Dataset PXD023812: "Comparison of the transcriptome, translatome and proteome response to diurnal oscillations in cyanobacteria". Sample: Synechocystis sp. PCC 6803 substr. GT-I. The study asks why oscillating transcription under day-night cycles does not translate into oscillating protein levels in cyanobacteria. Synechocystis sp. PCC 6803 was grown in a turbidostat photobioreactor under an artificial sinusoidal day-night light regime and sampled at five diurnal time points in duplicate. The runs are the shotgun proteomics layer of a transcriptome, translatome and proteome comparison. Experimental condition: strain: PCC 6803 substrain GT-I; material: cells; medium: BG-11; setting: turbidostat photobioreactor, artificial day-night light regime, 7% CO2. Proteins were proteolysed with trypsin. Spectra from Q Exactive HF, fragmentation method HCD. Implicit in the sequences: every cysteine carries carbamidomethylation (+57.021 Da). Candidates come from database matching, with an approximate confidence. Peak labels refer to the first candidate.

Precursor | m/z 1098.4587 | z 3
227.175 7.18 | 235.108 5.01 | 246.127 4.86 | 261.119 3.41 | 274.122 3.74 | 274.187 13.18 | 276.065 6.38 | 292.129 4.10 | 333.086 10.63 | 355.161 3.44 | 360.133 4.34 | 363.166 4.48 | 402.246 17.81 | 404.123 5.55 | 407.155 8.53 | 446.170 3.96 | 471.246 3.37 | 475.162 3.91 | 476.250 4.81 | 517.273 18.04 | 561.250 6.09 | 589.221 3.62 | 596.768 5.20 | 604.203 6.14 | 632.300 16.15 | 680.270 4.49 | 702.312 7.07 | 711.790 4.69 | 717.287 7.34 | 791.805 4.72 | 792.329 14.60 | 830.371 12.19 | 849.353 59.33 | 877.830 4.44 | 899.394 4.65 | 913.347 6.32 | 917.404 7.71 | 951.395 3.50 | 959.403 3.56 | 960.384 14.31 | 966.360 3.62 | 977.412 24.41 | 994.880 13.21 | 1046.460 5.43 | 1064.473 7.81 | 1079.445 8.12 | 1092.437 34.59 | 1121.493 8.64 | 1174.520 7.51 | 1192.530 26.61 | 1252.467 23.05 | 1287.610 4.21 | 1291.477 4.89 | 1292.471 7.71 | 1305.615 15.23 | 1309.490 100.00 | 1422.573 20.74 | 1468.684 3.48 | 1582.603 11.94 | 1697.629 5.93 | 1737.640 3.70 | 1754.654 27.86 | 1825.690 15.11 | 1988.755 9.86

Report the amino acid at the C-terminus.
Arginine, symbol R.

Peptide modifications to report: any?
Nope.

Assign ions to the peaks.
274.187 is y2; 402.246 is y3; 517.273 is y4; 632.300 is y5; 792.329 is y6; 849.353 is y7; 977.412 is y8; 1092.437 is y9; 1252.467 is y10; 1309.490 is y11; 1422.573 is y12; 711.790 is y12^2+; 1582.603 is y13; 791.805 is y13^2+; 1697.629 is y14; 1754.654 is y15; 877.830 is y15^2+; 1825.690 is y16; 913.347 is y16^2+; 1988.755 is y17; 994.880 is y17^2+; 227.175 is b2; 471.246 is b4; 702.312 is b6; 830.371 is b7; 917.404 is b8; 1064.473 is b9; 1121.493 is b10; 1192.530 is b11; 1305.615 is b12; 1468.684 is b13; 959.403 is y8-H2O; 960.384 is y8-NH3; 1291.477 is y11-H2O; 1292.471 is y11-NH3; 1737.640 is y15-NH3; 899.394 is b8-H2O; 1046.460 is b9-H2O; 1174.520 is b11-H2O; 1287.610 is b12-H2O; 235.108 is int. SF; 246.127 is int. CL-CO; 274.122 is int. CL; 276.065 is int. DC; 292.129 is int. SFG; 333.086 is int. GDC; 360.133 is int. CAQ; 363.166 is int. QSF; 404.123 is int. CDQ; 407.155 is int. YAGD; 446.170 is int. GDCL; 475.162 is int. DCAQ

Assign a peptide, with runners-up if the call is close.
IIEDCAQSFGAIYAGDCLGCDQGCDDQVR
Est. probability: 99%

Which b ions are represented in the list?
b2, b4, b6, b7, b8, b9, b10, b11, b12 and b13.

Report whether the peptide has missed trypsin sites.
Zero missed sites.

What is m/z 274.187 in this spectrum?
mz=274.187; ion=y2; description=the last 2 residues (VR), charge 1+